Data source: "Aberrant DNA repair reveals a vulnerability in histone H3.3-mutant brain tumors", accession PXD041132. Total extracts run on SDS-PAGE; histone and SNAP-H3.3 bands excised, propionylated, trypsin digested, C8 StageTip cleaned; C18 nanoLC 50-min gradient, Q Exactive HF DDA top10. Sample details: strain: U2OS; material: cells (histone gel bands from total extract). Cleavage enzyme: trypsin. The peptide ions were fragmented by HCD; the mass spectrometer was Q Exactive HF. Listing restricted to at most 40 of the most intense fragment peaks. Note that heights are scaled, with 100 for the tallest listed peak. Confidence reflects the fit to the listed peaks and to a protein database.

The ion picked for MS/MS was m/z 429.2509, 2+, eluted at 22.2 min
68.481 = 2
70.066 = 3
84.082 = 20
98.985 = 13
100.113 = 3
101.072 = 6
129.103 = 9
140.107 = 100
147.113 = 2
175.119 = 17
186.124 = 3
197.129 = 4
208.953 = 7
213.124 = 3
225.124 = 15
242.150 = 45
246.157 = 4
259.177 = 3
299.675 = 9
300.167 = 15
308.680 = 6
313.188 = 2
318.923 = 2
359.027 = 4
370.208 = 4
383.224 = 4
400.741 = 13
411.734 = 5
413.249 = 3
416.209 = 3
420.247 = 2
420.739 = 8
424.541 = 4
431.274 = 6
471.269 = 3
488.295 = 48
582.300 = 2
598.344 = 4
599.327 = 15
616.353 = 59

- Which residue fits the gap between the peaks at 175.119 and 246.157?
  The difference is 71.038, which corresponds to alanine (A), residue mass 71.037.

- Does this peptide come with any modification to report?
  Yes. Modification(s): propionylation on K2.

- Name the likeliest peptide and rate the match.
  GK(+56.03)QGGKAR - 90%

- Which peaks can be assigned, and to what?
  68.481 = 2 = ?
70.066 = 3 = ?
84.082 = 20 = imm(K-NH3)
98.985 = 13 = ?
100.113 = 3 = ?
101.072 = 6 = imm(Q)
129.103 = 9 = ?
140.107 = 100 = ?
147.113 = 2 = ?
175.119 = 17 = y1
186.124 = 3 = internal GK
197.129 = 4 = ?
208.953 = 7 = ?
213.124 = 3 = ?
225.124 = 15 = b2-NH3
242.150 = 45 = b2
246.157 = 4 = y2
259.177 = 3 = ?
299.675 = 9 = ?
300.167 = 15 = y6-NH3++
308.680 = 6 = y6++
313.188 = 2 = internal K(+56.03)Q
318.923 = 2 = ?
359.027 = 4 = ?
370.208 = 4 = b3
383.224 = 4 = ?
400.741 = 13 = y7++
411.734 = 5 = ?
413.249 = 3 = ?
416.209 = 3 = ?
420.247 = 2 = prec-H2O++
420.739 = 8 = prec-NH3++
424.541 = 4 = ?
431.274 = 6 = y4
471.269 = 3 = y5-NH3
488.295 = 48 = y5
582.300 = 2 = ?
598.344 = 4 = ?
599.327 = 15 = y6-NH3
616.353 = 59 = y6